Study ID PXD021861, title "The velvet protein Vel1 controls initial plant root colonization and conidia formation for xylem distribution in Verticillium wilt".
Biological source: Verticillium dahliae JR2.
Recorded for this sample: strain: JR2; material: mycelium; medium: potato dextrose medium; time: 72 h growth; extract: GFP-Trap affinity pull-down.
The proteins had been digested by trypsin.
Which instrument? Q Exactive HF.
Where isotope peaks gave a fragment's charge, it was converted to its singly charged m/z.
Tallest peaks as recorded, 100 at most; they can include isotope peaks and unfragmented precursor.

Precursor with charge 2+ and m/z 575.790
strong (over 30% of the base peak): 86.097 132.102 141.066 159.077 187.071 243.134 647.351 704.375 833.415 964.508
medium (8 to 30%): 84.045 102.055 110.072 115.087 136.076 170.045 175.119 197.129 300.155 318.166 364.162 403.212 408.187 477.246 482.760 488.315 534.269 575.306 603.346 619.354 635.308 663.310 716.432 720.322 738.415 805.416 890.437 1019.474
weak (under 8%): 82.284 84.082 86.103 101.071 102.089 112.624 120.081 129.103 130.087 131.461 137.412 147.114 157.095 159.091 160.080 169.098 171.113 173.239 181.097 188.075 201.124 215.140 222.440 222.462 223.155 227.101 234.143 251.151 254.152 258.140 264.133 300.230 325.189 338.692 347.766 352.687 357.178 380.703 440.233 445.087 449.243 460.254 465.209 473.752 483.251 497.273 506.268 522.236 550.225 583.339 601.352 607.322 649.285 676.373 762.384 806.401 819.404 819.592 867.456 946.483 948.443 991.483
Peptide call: ADPEHLGLGEL
P(correct): 99%
PTMs: none
Formula: C50H79N13O18
Calculated mass: 1149.5666 Da
Explained intensity: 65%
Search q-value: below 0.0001
From protein: Pyruvate kinase (BJF96_g1219, A0A2J8CF38)
Position in protein: 517-527
Species: Verticillium dahliae
Identified fragments:
833.415,b8
86.097,imm(L/I)
187.071,b2
132.102,y1
159.077,a2
243.134,y2-H2O
647.351,internal-PEHLGL
964.508,y9
364.162,internal-PEH
534.269,internal-PEHLG
102.055,imm(E)
477.246,internal-PEHL
110.072,imm(H)
300.155,y3-H2O
663.310,b6
84.045,imm(E-H2O)
805.416,a8
890.437,b9
738.415,y7
1019.474,b10
482.760,y9²⁺
318.166,y3
550.225,b5
251.151,internal-HL
473.752,y9-H2O²⁺
171.113,internal-LG
601.352,y6
188.075,b2+i
991.483,a10
357.178,internal-GLGE
160.080,a2+i
223.155,internal-HL-CO
867.456,y8
583.339,y6-H2O
227.101,internal-PE